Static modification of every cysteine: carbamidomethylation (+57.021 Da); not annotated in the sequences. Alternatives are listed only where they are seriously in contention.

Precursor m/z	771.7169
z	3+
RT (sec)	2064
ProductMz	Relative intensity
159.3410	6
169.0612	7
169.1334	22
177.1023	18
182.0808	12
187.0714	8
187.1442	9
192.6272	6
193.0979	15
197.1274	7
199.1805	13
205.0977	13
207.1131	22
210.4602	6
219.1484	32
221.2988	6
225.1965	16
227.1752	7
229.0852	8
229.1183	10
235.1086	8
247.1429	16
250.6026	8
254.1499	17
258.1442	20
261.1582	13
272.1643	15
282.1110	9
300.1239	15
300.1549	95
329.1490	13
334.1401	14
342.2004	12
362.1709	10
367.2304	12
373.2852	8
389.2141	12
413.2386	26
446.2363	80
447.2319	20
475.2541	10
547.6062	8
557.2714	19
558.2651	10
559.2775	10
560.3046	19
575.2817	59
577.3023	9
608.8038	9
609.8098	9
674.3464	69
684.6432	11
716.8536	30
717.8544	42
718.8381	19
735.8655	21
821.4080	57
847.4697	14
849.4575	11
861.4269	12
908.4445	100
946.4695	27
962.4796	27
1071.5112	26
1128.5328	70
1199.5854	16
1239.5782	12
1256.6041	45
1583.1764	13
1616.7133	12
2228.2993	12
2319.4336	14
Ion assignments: 169.0612 = b2-H2O, 169.1334 = internal PV-CO, 187.0714 = b2, 197.1274 = internal PV, 199.1805 = internal LL-CO, 207.1131 = internal SF-CO, 219.1484 = internal FV-CO, 227.1752 = internal LL, 229.1183 = internal DL, 235.1086 = internal SF, 247.1429 = internal FV, 254.1499 = internal PVG, 258.1442 = y2-NH3, 261.1582 = internal LF, 272.1643 = a3, 300.1549 = b3, 342.2004 = internal DLL, 362.1709 = internal FVD, 389.2141 = y3, 413.2386 = b4, 446.2363 = y4, 475.2541 = internal LFVD, 557.2714 = y5-H2O, 560.3046 = b5, 575.2817 = y5, 674.3464 = y6, 717.8544 = y14-H2O++, 821.4080 = y7, 861.4269 = b8, 908.4445 = y8, 1071.5112 = y9, 1128.5328 = y10, 1256.6041 = y12
Candidate: ADLLFVDSPVGAGYSFVEGNQK
Match probability: 99%
Other possibilities: nothing close
PTMs: none
Chemical formula: C105H157N25O34
Calculated mass: 2312.1325 Da
Mass error: -1.6 ppm
Share of listed intensity explained: 66%
Bonds covered: 14 of 21
Measured neutral mass: 2312.129 Da
Stretches of unproven order: A1-D2, V6-S8, P9-V10, G11-A12, N20-K22

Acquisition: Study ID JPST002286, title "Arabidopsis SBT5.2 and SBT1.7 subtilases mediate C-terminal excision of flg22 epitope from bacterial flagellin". The proteins were cleaved with trypsin. These are HCD spectra acquired on Q Exactive.